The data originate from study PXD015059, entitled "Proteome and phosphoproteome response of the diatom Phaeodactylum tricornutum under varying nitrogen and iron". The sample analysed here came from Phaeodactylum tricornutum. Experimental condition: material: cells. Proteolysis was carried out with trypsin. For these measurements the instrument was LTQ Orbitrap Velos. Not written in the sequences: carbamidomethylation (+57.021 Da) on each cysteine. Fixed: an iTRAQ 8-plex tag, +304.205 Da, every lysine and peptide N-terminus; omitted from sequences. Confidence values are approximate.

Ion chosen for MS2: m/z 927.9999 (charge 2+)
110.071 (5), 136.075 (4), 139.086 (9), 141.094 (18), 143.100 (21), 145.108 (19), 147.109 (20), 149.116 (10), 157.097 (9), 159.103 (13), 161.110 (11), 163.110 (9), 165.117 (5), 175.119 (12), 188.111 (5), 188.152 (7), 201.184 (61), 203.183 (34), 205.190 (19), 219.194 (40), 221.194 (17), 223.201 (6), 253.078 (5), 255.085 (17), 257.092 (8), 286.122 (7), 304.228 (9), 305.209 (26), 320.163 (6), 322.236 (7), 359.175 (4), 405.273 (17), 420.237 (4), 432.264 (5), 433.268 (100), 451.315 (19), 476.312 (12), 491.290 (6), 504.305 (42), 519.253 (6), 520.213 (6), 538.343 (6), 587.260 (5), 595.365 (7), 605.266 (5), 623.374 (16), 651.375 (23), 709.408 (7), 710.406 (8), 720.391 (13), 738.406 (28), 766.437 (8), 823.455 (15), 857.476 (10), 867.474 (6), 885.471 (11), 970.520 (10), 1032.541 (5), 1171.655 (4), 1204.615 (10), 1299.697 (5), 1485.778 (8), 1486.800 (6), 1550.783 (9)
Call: QAFSFFGGGGGSK
How sure: firm
Also possible: n/a
PTMs: only the fixed ones | Molecular formula: C71[13C]14H127N21[15N]2O23 | Calculated monoisotopic mass: 1853.9886 Da | Matched intensity: 45% | Backbone bonds with an ion: 11 of 12 | Source protein: Cathepsin propeptide inhibitor domain-containing protein (PTTT1_LOCUS478, A0A8J9SWT6) | Location: 563-575 | Organism: Phaeodactylum tricornutum | Precursor neutral mass: 1853.985 Da
Ion assignments:
110.071 5 ?
136.075 4 ?
139.086 9 ?
141.094 18 ?
143.100 21 ?
145.108 19 ?
147.109 20 ?
149.116 10 ?
157.097 9 ?
159.103 13 ?
161.110 11 ?
163.110 9 ?
165.117 5 ?
175.119 12 ?
188.111 5 ?
188.152 7 ?
201.184 61 ?
203.183 34 ?
205.190 19 ?
219.194 40 ?
221.194 17 ?
223.201 6 ?
253.078 5 ?
255.085 17 ?
257.092 8 ?
286.122 7 ?
304.228 9 ?
305.209 26 cleaved tag
320.163 6 ?
322.236 7 ?
359.175 4 ?
405.273 17 a1
420.237 4 ?
432.264 5 ?
433.268 100 b1
451.315 19 y1
476.312 12 a2
491.290 6 ?
504.305 42 b2
519.253 6 ?
520.213 6 ?
538.343 6 y2
587.260 5 ?
595.365 7 y3
605.266 5 ?
623.374 16 a3
651.375 23 b3
709.408 7 y5
710.406 8 a4
720.391 13 b4-H2O
738.406 28 b4
766.437 8 y6
823.455 15 y7
857.476 10 a5
867.474 6 b5-H2O
885.471 11 b5
970.520 10 y8
1032.541 5 b6
1171.655 4 ?
1204.615 10 y10
1299.697 5 ?
1485.778 8 ?
1486.800 6 ?
1550.783 9 ?